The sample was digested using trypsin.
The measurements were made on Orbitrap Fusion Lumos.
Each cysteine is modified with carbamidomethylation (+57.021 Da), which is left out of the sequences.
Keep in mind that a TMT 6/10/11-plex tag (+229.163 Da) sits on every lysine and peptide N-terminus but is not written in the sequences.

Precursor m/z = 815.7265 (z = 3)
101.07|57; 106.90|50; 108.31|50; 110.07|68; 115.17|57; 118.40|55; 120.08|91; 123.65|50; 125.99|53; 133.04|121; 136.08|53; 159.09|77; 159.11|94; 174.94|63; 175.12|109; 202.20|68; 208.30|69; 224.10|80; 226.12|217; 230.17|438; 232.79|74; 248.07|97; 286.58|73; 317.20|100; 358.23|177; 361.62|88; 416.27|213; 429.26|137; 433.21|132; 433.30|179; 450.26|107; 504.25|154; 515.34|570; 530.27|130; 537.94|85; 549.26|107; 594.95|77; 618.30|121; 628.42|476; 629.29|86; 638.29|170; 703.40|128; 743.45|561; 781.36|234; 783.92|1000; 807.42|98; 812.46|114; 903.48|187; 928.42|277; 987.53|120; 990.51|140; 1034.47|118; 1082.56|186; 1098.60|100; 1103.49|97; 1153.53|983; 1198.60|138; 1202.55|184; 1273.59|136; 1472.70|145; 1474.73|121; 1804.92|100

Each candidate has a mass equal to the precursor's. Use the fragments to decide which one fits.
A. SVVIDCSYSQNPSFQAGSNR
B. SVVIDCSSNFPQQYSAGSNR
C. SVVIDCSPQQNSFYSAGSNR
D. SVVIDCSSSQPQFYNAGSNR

Answer D: SVVIDCSSSQPQFYNAGSNR. Tally of matched b and y ions: 10 for A, 10 for B, 10 for C and 14 for D.

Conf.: firm
Fragment annotation:
m/z 101.07: imm Q
m/z 120.08: imm F
m/z 133.04: imm C(cam)
m/z 136.08: imm Y
m/z 175.12: y1
m/z 226.12: int. QP
m/z 230.17: tag ion
m/z 248.07: int. CS
m/z 317.20: b1
m/z 416.27: b2
m/z 433.21: y4
m/z 504.25: y5
m/z 515.34: b3
m/z 618.30: y6
m/z 628.42: b4
m/z 743.45: b5
m/z 781.36: y7
m/z 903.48: b6
m/z 928.42: y8
m/z 990.51: b7
m/z 1153.53: y10